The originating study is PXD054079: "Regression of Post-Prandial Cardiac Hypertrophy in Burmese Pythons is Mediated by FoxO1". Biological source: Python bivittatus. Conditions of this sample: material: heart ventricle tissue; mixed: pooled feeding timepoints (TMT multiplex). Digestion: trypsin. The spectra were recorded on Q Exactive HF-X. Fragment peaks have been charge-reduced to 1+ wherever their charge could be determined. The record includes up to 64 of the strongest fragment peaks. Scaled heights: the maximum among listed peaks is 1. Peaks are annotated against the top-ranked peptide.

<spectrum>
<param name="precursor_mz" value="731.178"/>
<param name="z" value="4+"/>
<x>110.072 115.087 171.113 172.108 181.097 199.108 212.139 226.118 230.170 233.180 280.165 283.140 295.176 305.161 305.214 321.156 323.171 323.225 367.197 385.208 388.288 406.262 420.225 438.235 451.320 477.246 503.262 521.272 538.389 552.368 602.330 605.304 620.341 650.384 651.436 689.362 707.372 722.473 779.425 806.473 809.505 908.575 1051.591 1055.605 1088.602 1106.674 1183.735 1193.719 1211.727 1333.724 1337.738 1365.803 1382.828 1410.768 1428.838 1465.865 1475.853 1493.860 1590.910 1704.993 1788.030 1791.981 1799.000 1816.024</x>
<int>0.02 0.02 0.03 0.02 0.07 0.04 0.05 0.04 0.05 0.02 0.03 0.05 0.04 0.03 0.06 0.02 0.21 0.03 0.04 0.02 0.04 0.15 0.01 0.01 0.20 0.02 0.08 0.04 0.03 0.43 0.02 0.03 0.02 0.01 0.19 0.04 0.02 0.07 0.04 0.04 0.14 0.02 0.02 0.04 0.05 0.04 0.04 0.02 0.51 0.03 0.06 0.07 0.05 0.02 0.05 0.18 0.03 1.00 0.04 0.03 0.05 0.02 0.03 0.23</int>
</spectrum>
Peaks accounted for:
b8 1493.860
b5 1211.727
y2 552.368
b11 1816.024
QPP internal 323.171
y1 451.320
y3 651.436
a8 1465.865
b1 406.262
y5 809.505
b7 1365.803
PT-H2O internal 181.097
y4 722.473
tag ion 305.214
PGQ internal 283.140
a11 1788.030
y11 1428.838
y8 1106.674
PT internal 199.108
QP internal 226.118
b9 1590.910
a5 1183.735
b4 779.425
PFEK(+304.21) internal 806.473
PPQPT internal 521.272
b8-H2O 1475.853
AV internal 171.113
PGQPPQ internal 605.304
b11-NH3 1799.000
y6 908.575
PPQPTV internal 620.341
b5-H2O 1193.719
PGQPP internal 477.246
PTVS internal 385.208
PPQP internal 420.225
b3 650.384
Interpretation: (+304.21)-TPFEK(+304.21)PGQPPQPTVSAVTK(+304.21)
ID confidence: very high
Close rivals: none
Theoretical neutral mass: 2920.6844 Da
Matched intensity: 83%
Cleavages seen: 14 of 18
Protein match: Titin (TTN, A0A9F5I8Y1)
Protein positions: 30114-30132
Organism: Python bivittatus
Residues the ladder does not order: P2-F3, P6-G7, P10-Q11, P12-T13